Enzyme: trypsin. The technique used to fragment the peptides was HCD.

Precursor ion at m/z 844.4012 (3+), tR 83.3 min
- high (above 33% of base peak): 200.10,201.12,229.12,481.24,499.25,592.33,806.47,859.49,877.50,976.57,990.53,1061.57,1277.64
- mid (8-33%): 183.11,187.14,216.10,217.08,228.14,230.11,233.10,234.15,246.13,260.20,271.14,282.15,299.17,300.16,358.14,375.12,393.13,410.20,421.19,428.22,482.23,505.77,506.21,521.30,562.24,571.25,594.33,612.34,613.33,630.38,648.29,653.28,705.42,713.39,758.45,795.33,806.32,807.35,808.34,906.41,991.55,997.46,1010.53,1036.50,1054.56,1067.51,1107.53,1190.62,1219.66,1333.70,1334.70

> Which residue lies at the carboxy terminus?
K, lysine.

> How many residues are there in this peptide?
Residues: 21.

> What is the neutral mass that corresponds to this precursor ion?
M = (m/z − 1.00728) × 3 = 2530.182 Da.

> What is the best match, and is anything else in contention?
MTC[Carbamidomethyl]LFC[Carbamidomethyl]LNTLSEAMTQEQILK
Confidence in the match: high, 90%

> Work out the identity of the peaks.
y2 +LK 260.20
y3++ +I 187.14
y5 +EQ 630.38
y6 +Q 758.45
y7 +T 859.49
y8 +M 990.53
y9 +A 1061.57
y10 +E 1190.62
y11 +S 1277.64
b2 +MT 233.10
b3 +C[Carbamidomethyl] 393.13
b4 +L 506.21
b5 +F 653.28
b3-H2O 375.12
int. C[Carbamidomethyl]LF 421.19
int. QEQI 499.25

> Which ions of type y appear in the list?
y2, y3, y5, y6, y7, y8, y9, y10 and y11.

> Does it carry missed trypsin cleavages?
There are none.

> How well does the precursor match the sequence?
The m/z calculates to 844.4053, so the error is -4.8 ppm.

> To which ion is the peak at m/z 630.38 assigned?
m/z 630.38, ion y5, the last 5 residues (EQILK), charge 1+.